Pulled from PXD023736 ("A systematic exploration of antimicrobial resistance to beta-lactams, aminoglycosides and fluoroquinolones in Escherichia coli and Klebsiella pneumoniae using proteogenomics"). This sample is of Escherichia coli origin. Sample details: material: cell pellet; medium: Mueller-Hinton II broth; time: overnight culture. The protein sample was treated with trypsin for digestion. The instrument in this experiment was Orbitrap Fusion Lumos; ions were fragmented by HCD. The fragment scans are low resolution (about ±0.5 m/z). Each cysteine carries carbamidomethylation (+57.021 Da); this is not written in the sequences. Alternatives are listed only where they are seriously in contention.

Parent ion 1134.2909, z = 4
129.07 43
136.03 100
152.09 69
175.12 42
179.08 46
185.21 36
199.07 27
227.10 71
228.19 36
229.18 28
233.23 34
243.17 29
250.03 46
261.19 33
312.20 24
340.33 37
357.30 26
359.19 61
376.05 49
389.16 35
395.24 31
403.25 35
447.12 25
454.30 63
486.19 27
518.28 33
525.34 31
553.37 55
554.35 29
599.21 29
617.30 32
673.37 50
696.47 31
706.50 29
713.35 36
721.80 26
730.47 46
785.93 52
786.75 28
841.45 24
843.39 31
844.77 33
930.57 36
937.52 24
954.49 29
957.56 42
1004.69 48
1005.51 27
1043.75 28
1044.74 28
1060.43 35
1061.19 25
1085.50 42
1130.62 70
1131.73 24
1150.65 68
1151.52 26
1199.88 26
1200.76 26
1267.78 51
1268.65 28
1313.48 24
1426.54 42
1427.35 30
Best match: AAMEDVLKVQDQNQIPELNVYQCGTYQMHSLQEAQDIAR - almost certain
Modified residues: only the fixed ones
Elemental formula: C192H305N55O66S3
Calculated mass: 4533.1363 Da
Cleavages seen: 19 of 38
Protein: S-ribosylhomocysteine lyase (luxS, Q8X902)
Organism: Escherichia coli
Neutral mass: 4533.134 Da
Residues whose order the peaks leave open: A1-E4, K8-V9, D11-N13, P16-E17, L18-N19, V20-Q22, C23-M28, Q32-E33, A34-D36, I37-A38
Identified fragments:
129.07 43 ?
136.03 100 imm Y
152.09 69 ?
175.12 42 y1
179.08 46 ?
185.21 36 ?
199.07 27 ?
227.10 71 ?
228.19 36 ?
229.18 28 ?
233.23 34 ?
243.17 29 ?
250.03 46 ?
261.19 33 ?
312.20 24 ?
340.33 37 ?
357.30 26 ?
359.19 61 y3
376.05 49 ?
389.16 35 ?
395.24 31 ?
403.25 35 b4
447.12 25 ?
454.30 63 ?
486.19 27 ?
518.28 33 b5
525.34 31 ?
553.37 55 ?
554.35 29 ?
599.21 29 b6-H2O
617.30 32 b6
673.37 50 y6
696.47 31 ?
706.50 29 ?
713.35 36 ?
721.80 26 b13 2+
730.47 46 b7
785.93 52 b14 2+
786.75 28 ?
841.45 24 b8-NH3
843.39 31 ?
844.77 33 ?
930.57 36 y8
937.52 24 ?
954.49 29 ?
957.56 42 b9
1004.69 48 y17 2+
1005.51 27 ?
1043.75 28 y9
1044.74 28 ?
1060.43 35 ?
1061.19 25 ?
1085.50 42 b10
1130.62 70 y10
1131.73 24 y10 isotope
1150.65 68 ?
1151.52 26 ?
1199.88 26 y20 2+
1200.76 26 ?
1267.78 51 y11
1268.65 28 y11 isotope
1313.48 24 y22 2+
1426.54 42 y24 2+
1427.35 30 ?